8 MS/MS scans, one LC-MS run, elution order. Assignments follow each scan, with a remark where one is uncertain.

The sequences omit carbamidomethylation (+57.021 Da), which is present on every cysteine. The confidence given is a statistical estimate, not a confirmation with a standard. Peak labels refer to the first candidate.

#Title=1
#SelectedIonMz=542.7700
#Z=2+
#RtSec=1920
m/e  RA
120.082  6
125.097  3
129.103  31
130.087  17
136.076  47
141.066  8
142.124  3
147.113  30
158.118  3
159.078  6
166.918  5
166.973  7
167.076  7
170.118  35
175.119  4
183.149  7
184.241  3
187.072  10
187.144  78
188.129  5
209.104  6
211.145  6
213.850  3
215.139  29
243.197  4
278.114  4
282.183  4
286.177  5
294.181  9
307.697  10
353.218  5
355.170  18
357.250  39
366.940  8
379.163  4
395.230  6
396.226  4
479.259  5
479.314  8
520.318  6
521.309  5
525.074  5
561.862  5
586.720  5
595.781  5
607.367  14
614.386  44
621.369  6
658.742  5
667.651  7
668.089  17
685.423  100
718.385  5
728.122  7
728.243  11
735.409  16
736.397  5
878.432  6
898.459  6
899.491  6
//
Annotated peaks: 147.113 -> y1+, 357.250 -> y3+, 520.318 -> y4+, 621.369 -> y5+, 735.409 -> y6+, 898.459 -> y7+, 187.072 -> b2+, 129.103 -> y1-H2O+, 130.087 -> y1-NH3+, 718.385 -> y6-NH3+, 159.078 -> a2+, 379.163 -> YNT internal, 136.076 -> imm Y
Likeliest peptide: GQ(deam)YNTYPIK [very high]

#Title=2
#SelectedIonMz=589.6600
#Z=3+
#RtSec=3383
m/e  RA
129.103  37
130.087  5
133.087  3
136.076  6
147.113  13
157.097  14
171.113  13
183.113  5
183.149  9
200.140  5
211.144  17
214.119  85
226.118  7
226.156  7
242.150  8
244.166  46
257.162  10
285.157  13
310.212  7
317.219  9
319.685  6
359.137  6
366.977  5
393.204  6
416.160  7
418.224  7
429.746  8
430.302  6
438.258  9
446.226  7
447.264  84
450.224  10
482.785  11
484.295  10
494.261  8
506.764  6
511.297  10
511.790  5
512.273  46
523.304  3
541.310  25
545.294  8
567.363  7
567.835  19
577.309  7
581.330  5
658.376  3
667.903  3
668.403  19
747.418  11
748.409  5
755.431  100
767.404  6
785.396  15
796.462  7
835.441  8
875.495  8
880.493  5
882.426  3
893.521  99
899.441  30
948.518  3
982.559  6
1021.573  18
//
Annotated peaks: 147.113 -> y1+, 317.219 -> y3+, 430.302 -> y4+, 567.363 -> y5+, 668.403 -> y6+, 796.462 -> y7+, 893.521 -> y8+, 447.264 -> y8++, 482.785 -> y9++, 1021.573 -> y10+, 511.297 -> y10++, 567.835 -> y11++, 129.103 -> y1-H2O+, 130.087 -> y1-NH3+, 438.258 -> y8-H2O++, 393.204 -> b7-H2O++, 226.118 -> GAP internal, 242.150 -> LGA internal, 577.309 -> PQTHL internal
Likeliest peptide: LMMEKLGAPQTHLGLK [very high]

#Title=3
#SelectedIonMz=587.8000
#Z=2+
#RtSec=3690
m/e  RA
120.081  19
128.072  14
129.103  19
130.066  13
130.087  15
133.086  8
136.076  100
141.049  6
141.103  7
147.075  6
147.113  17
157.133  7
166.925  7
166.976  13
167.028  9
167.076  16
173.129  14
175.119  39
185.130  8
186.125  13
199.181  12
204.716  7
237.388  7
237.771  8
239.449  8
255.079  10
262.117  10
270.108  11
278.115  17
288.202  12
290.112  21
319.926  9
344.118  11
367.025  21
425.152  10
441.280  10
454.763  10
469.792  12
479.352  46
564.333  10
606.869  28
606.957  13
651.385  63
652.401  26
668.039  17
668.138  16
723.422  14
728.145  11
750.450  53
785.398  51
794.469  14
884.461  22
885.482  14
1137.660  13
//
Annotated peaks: 175.119 -> y1+, 288.202 -> y2+, 651.385 -> y5+, 750.450 -> y6+, 278.115 -> b2+, 425.152 -> b3+, 136.076 -> imm Y
Likeliest peptide: YNM(ox)VSYLLR [very high]

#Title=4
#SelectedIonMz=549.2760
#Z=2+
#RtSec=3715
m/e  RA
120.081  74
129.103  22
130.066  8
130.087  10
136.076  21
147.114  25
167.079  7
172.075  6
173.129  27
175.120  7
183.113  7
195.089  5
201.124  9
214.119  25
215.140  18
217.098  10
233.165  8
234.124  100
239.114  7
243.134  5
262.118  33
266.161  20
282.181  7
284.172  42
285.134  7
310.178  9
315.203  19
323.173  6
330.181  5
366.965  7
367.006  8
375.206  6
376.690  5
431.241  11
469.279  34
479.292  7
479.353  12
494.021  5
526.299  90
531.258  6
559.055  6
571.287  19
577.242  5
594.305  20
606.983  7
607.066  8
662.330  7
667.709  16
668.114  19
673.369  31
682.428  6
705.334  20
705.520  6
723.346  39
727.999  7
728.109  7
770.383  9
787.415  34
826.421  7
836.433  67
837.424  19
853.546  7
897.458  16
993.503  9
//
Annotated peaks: 147.114 -> y1+, 284.172 -> y2+, 431.241 -> y3+, 594.305 -> y4+, 723.346 -> y5+, 836.433 -> y6+, 262.118 -> b2+, 375.206 -> b3+, 129.103 -> y1-H2O+, 130.087 -> y1-NH3+, 266.161 -> y2-H2O+, 234.124 -> a2+, 577.242 -> Q(deam)YFH internal, 120.081 -> imm F, 136.076 -> imm Y
Likeliest peptide: NFIQ(deam)YFHK [very high]

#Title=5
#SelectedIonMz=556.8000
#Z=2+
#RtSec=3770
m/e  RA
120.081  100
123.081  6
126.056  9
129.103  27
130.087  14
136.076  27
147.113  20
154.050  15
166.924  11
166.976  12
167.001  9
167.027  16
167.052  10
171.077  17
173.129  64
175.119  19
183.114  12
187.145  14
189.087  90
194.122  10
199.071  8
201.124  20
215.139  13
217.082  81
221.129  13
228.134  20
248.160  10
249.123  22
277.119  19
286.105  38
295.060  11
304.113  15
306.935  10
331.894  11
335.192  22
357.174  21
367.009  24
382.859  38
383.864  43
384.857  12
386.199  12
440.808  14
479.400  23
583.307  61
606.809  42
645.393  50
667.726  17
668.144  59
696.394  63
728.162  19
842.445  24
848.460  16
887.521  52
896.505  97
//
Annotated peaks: 147.113 -> y1+, 248.160 -> y2+, 335.192 -> y3+, 583.307 -> y5+, 696.394 -> y6+, 896.505 -> y8+, 217.082 -> b2+, 304.113 -> b3+, 129.103 -> y1-H2O+, 130.087 -> y1-NH3+, 199.071 -> b2-H2O+, 286.105 -> b3-H2O+, 189.087 -> a2+, 173.129 -> SL-CO internal, 183.114 -> SL-H2O internal, 187.145 -> LT-CO internal, 201.124 -> SL internal, 215.139 -> LT internal, 221.129 -> TF-CO internal, 249.123 -> TF internal, 120.081 -> imm F
Likeliest peptide: SQ(deam)SLLTFSTK [very high]

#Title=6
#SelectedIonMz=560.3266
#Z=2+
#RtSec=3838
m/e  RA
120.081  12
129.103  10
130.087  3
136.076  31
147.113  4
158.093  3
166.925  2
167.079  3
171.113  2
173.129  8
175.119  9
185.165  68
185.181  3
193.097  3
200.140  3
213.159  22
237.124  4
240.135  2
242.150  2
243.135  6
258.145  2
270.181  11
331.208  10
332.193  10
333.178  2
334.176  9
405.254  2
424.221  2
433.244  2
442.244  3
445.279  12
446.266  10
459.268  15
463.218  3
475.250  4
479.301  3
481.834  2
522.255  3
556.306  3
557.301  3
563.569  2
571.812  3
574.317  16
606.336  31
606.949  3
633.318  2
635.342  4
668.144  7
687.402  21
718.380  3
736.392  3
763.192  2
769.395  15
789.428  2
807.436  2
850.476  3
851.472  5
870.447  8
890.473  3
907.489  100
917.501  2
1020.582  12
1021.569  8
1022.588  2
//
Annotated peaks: 147.113 -> y1+, 332.193 -> y3+, 445.279 -> y4+, 574.317 -> y5+, 687.402 -> y6+, 850.476 -> y7+, 907.489 -> y8+, 1020.582 -> y9+, 213.159 -> b2+, 270.181 -> b3+, 433.244 -> b4+, 129.103 -> y1-H2O+, 130.087 -> y1-NH3+, 258.145 -> y2-NH3+, 557.301 -> y5-NH3+, 890.473 -> y8-NH3+, 185.165 -> a2+, 171.113 -> LG internal, 243.135 -> IQ(deam) internal, 334.176 -> LGY internal, 463.218 -> GYIQ(deam) internal, 136.076 -> imm Y
Likeliest peptide: VLGYIQ(deam)LGQK [high]; else VLGYIQLGQ(deam)K [very low]
Likely co-fragmented peptide: KYTEITATYFQGVR/3 at m/z 559.63, with 175.119 -> y1+, 331.208 -> y3+, 459.268 -> y4+, 522.255 -> b4+, 606.336 -> y5+, 635.342 -> b5+, 736.392 -> b6+, 769.395 -> y6+, 870.447 -> y7+

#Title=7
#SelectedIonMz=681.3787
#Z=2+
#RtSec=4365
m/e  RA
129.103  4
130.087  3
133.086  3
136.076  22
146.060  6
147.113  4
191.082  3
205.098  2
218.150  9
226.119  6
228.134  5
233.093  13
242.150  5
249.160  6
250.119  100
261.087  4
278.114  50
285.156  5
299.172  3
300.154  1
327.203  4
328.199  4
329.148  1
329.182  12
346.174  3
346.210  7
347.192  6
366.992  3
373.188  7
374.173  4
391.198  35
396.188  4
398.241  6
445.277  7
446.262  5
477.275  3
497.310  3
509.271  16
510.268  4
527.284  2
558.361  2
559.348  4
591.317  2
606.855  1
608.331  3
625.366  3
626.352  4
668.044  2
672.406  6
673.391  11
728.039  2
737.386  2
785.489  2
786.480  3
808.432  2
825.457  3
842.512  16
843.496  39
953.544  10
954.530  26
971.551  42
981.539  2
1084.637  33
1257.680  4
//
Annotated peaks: 147.113 -> y1+, 218.150 -> y2+, 346.210 -> y3+, 445.277 -> y4+, 558.361 -> y5+, 673.391 -> y6+, 786.480 -> y7+, 843.496 -> y8+, 971.551 -> y9+, 1084.637 -> y10+, 278.114 -> b2+, 391.198 -> b3+, 129.103 -> y1-H2O+, 130.087 -> y1-NH3+, 328.199 -> y3-H2O+, 329.182 -> y3-NH3+, 954.530 -> y9-NH3+, 261.087 -> b2-NH3+, 373.188 -> b3-H2O+, 374.173 -> b3-NH3+, 250.119 -> a2+, 228.134 -> VQ internal, 242.150 -> IQ internal, 299.172 -> IQG internal, 136.076 -> imm Y
Likeliest peptide: NYIQGIN(deam)LVQAK [moderate]; else NYIQ(deam)GINLVQAK [very low]

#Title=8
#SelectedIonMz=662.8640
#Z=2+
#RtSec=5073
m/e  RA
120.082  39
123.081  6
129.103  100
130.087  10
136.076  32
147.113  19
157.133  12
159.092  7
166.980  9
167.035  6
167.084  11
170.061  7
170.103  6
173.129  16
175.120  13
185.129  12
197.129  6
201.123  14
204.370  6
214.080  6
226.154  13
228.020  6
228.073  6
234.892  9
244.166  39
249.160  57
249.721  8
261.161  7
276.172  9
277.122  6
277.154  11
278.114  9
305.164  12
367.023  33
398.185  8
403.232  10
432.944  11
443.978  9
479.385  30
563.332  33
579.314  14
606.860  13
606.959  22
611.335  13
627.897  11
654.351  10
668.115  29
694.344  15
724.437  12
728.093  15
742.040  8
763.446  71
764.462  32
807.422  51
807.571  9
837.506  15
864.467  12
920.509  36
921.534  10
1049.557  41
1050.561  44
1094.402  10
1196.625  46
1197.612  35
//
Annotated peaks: 147.113 -> y1+, 244.166 -> y2+, 579.314 -> y5+, 694.344 -> y6+, 807.422 -> y7+, 920.509 -> y8+, 1049.557 -> y9+, 1196.625 -> y10+, 276.172 -> b2+, 129.103 -> y1-H2O+, 130.087 -> y1-NH3+, 226.154 -> y2-H2O+, 654.351 -> prec-NH3++, 120.082 -> imm F, 1050.561 -> y9+ isotope
Likeliest peptide: KFQ(deam)ILDFTSPK [very high]

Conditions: The specimen is from Homo sapiens. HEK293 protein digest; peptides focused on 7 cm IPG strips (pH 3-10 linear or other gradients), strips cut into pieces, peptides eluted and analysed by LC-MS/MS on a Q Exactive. Conditions of this sample: run type: fraction series; strain: HEK293; material: cells; dose: 25 µg peptide; fraction: 06. Enzymatic digestion was performed using trypsin. Peptide fragmentation: HCD.